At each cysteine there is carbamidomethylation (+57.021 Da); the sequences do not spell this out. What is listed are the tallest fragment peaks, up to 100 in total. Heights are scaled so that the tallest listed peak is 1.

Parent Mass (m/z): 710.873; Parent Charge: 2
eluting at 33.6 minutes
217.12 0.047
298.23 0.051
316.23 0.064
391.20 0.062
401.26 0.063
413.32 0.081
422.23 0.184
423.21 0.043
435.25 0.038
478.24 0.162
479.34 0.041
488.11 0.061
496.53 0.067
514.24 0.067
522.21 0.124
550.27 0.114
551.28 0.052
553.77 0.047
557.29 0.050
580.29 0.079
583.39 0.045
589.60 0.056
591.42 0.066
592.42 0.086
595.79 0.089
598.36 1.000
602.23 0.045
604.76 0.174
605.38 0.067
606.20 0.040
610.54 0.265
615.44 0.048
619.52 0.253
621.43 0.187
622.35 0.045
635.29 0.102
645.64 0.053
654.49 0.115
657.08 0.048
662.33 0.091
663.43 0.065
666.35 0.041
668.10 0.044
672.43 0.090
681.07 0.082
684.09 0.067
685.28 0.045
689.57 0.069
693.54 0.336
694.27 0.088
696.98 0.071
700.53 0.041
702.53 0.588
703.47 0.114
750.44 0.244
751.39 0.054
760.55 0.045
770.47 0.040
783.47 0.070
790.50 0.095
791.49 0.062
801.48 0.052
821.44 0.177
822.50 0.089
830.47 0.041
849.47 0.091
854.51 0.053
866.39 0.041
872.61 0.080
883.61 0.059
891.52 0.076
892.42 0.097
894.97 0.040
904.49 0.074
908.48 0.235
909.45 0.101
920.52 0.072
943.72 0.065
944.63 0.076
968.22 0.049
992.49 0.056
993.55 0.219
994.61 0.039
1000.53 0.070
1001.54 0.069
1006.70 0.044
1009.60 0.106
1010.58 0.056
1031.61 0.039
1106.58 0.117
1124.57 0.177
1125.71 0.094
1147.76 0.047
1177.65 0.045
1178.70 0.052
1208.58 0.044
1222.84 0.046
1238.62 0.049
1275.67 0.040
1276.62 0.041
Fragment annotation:
- y3 +ESR, 391.20
- y4 +S, 478.24
- y5 +I, 591.42
- y6 +A, 662.33
- y7 +Q, 790.50
- y8 +T, 891.52
- y9 +T, 992.49
- y12++ +MAL, 654.49
- b3 +LMA, 316.23
- b8, 830.47
- b9 +I, 943.72
- b3-H2O, 298.23
- a2, 217.12
- a4, 401.26
- y4 13C, 479.34
- y7 13C, 791.49
Sequence: LMALTTQAISESR, strong, 90%
Modified residues: none; Chemical formula: C59H105N17O21S; Calculated mass: 1419.7392 Da; Bonds covered: 9 of 12; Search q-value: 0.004; Protein's organism: Trypanosoma brucei; Precursor neutral mass: 1419.731 Da

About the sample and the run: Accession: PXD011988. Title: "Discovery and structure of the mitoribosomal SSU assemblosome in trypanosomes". Sample species: Trypanosoma brucei brucei TREU927. Experimental condition: strain: TREU927; material: affinity-purified mitoribosomal small subunit assembly intermediate. The proteins were cleaved with trypsin. The measurements were made on LTQ Orbitrap Elite. Expect fragment mass errors of up to 0.5 m/z.